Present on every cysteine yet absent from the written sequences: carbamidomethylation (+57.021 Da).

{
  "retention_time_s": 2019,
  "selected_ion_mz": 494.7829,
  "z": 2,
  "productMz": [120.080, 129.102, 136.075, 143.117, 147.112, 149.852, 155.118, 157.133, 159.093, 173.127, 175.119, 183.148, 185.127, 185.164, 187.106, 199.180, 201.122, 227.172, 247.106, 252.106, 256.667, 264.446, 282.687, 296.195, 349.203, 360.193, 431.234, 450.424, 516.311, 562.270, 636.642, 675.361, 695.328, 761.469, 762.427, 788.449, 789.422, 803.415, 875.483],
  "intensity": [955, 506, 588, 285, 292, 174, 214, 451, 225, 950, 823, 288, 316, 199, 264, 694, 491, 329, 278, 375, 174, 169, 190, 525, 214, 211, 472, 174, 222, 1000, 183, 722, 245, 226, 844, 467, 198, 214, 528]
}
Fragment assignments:
* 175.119 = y1 +R
* 360.193 = y3 +GQ
* 431.234 = y4 +A
* 562.270 = y5 +M
* 675.361 = y6 +L
* 788.449 = y7 +L
* 875.483 = y8 +S
* 201.122 = b2 +LS
* 296.195 = b3-H2O
* 173.127 = a2
Sequence: LSLLMAGQR
Confidence in the match: confident
Chemical formula: C42H77N13O12S
Theoretical neutral mass: 987.5535 Da
Backbone bonds with an ion: 7 of 8
Observed mass: 987.551 Da
Residues the ladder does not order: G7-Q8

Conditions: The peptides result from digestion with trypsin. Instrument: Orbitrap Exploris 480; fragmentation: HCD.